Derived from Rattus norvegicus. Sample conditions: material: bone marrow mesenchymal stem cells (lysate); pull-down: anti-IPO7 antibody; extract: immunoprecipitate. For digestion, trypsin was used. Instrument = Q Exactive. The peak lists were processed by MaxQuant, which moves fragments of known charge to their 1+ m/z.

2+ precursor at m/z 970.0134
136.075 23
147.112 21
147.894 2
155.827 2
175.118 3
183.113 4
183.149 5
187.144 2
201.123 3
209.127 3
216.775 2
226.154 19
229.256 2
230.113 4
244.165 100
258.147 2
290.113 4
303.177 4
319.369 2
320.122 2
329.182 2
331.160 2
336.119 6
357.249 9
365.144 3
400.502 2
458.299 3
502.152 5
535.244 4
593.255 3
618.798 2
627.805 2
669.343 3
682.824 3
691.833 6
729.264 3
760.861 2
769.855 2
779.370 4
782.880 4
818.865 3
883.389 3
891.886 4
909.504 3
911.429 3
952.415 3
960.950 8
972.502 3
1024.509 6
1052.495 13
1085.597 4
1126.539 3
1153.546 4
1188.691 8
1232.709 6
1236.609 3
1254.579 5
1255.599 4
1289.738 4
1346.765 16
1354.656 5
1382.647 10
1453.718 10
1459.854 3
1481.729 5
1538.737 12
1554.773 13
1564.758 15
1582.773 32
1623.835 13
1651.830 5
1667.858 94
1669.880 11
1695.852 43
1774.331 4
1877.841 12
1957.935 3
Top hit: unknown
Neutral mass: 1938.012 Da